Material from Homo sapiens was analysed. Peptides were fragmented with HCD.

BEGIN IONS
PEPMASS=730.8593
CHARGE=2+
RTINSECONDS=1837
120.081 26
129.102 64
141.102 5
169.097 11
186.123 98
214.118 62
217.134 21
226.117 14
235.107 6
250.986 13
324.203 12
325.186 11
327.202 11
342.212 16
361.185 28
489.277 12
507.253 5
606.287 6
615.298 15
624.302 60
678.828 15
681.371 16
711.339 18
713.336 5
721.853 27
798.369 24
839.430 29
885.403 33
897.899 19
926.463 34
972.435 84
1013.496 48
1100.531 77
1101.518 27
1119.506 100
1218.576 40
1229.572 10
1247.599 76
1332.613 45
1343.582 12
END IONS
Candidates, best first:
* KNVFSSSGTSFSGR (98%)
PTMs: none; Elemental formula: C62H97N19O22; Intensity explained: 56%; Protein match: Nuclear pore complex protein Nup153 (NUP153, P49790); Location: 1452-1465; Protein's organism: Homo sapiens; Observed mass: 1459.704 Da
Fragment annotation: imm. F (120.081), NV-CO internal (186.123), NV internal (214.118), b2-NH3+ (226.117), FS internal (235.107), b3-H2O+ (324.203), b3-NH3+ (325.186), b3+ (342.212), NVF internal (361.185), b4+ (489.277), b12-H2O++ (606.287), b12++ (615.298), y7+ (711.339), parent-H2O++ (721.853), y8+ (798.369), y9+ (885.403), y10+ (972.435), y11+ (1119.506), y12+ (1218.576), b12+ (1229.572), y13+ (1332.613)